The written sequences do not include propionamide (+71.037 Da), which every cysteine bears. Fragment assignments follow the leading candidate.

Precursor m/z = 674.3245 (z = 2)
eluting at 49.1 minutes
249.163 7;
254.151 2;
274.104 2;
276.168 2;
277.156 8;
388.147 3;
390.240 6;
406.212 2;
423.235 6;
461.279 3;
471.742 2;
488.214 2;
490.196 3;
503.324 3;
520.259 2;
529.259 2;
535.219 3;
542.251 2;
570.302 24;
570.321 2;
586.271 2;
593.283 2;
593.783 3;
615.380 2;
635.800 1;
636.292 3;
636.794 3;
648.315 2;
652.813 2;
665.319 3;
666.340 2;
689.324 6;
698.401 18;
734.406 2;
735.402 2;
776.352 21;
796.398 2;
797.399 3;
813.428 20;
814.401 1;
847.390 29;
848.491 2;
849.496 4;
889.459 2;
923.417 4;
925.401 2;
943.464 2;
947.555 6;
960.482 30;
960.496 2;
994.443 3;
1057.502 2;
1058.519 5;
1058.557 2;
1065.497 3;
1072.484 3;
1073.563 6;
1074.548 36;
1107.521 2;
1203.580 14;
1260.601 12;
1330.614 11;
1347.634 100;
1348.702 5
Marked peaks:
276.168	y2 +TR
423.235	y3 +F
570.302	y4 +F
698.401	y5 +K
813.428	y6 +D
960.496	y7 +F
1074.548	y8 +N
1203.580	y9 +E
1260.601	y10 +G
274.104	b3 +SGE
388.147	b4 +N
535.219	b5 +F
925.401	b8 +DKF
1072.484	b9 +F
406.212	y3-17
796.398	y6-17
943.464	y7-17
471.742	y7-18(2+)
1057.502	y8-17
529.259	y8-17(2+)
593.283	y9-18(2+)
593.783	y9-17(2+)
665.319	p-18(2+)
1347.634	p
Putative peptide: SGENFDKFFTR
Est. probability: 99%
PTMs: none
Elemental formula: C61H86N16O19
Precursor mass error: +6.6 ppm
Matched intensity: 57%
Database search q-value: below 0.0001
Taxon: Homo sapiens
Order not fixed by the main ion series: T10-R11

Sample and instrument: The sample is from Homo sapiens. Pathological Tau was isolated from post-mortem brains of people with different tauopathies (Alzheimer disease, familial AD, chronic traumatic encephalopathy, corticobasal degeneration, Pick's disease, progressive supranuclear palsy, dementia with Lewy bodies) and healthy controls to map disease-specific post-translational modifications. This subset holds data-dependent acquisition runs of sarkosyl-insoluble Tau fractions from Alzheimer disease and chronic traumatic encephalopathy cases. Recorded for this sample: material: cerebral cortex; clinical group: chronic traumatic encephalopathy; extract: sarkosyl-insoluble fraction. Enzyme: trypsin. Mass spectrometer used: timsTOF Pro.